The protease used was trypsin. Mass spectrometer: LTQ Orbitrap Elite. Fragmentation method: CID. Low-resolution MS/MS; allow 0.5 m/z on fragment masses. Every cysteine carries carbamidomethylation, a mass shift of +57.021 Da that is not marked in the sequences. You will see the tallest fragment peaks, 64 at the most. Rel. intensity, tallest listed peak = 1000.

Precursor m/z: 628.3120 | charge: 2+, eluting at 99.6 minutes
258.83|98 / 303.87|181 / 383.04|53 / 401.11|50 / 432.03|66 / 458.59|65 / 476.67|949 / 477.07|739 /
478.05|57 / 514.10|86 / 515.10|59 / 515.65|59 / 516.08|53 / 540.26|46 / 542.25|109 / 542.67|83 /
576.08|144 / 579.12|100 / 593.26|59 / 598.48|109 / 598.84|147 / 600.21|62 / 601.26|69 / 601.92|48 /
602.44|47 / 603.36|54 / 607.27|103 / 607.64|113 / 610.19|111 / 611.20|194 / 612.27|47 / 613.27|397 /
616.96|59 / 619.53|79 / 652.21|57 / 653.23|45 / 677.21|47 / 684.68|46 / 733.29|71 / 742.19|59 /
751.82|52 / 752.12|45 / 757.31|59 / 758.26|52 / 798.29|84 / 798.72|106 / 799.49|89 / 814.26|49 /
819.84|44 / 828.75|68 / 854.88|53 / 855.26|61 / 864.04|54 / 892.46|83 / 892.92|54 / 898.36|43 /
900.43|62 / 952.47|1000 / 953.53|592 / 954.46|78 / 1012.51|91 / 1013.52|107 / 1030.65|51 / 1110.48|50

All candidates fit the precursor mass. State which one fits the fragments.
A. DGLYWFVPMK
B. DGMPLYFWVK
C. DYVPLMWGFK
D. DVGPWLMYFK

Candidate B. Matched b and y ion counts: 1 for A, 11 for B, 0 for C and 1 for D.

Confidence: very high
Peak assignments:
b3: 303.87
b4-H2O: 383.04
b4: 401.11
y3: 432.03
y7++: 476.67
b5: 514.10
y8++: 542.25
y4: 579.12
b6: 677.21
y5: 742.19
y6: 855.26
y7: 952.47
y7 13C: 953.53